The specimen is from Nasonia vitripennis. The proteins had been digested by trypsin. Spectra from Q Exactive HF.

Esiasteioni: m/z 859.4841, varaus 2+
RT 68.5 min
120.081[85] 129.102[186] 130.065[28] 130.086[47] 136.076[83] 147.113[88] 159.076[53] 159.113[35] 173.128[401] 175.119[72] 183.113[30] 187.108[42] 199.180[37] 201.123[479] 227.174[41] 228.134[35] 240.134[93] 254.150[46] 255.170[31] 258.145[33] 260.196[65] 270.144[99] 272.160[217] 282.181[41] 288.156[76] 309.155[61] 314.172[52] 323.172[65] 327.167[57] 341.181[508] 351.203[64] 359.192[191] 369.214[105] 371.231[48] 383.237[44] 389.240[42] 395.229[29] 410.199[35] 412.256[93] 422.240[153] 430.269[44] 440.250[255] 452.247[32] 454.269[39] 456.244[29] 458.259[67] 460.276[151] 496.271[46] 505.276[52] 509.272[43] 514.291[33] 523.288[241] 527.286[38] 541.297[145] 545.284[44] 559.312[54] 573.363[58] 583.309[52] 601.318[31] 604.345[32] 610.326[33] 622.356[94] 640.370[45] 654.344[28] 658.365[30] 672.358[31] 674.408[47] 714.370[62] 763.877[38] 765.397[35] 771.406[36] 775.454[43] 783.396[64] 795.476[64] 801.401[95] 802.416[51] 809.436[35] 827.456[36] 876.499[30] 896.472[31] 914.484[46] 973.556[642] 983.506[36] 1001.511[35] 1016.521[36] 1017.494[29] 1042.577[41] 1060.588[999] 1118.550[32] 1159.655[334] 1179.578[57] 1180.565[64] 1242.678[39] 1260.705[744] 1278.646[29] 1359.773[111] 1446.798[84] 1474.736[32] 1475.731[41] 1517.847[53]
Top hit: SIASVTVSPTTTIAEIK 99%
Elemental formula: C75H132N18O27
Calculated monoisotopic mass: 1716.9509 Da
Mass error: +1.6 ppm
Intensity explained: 69%
Backbone bonds with an ion: 15 of 16
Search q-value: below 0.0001
Protein: very-long-chain enoyl-CoA reductase (107980451, A0A7M7HDY1)
Protein positions: 13-29
Taxon: Nasonia vitripennis
Neutral mass: 1716.954 Da
Residues the ladder does not order: S1-I2
Assigned peaks: {"y1": 147.113, "y2": 260.196, "y3": 389.240, "y4": 460.276, "y5": 573.363, "y6": 674.408, "y7": 775.454, "y8": 876.499, "y9": 973.556, "y10": 1060.588, "y11": 1159.655, "y12": 1260.705, "y13": 1359.773, "y14": 1446.798, "y15": 1517.847, "b2": 201.123, "b3": 272.160, "b4": 359.192, "b5": 458.259, "b6": 559.312, "y1-H2O": 129.102, "y1-NH3": 130.086, "y3-H2O": 371.231, "y10-H2O": 1042.577, "y12-H2O": 1242.678, "b2-H2O": 183.113, "b3-H2O": 254.150, "b4-H2O": 341.181, "b5-H2O": 440.250, "b6-H2O": 541.297, "b7-H2O": 640.370, "a2": 173.128, "a5": 430.269, "internal-AS": 159.076, "internal-SV-CO": 159.113, "internal-SV": 187.108, "internal-ASV-H2O": 240.134, "internal-ASV": 258.145, "internal-SVT-H2O": 270.144, "internal-SVT": 288.156, "internal-IAE": 314.172}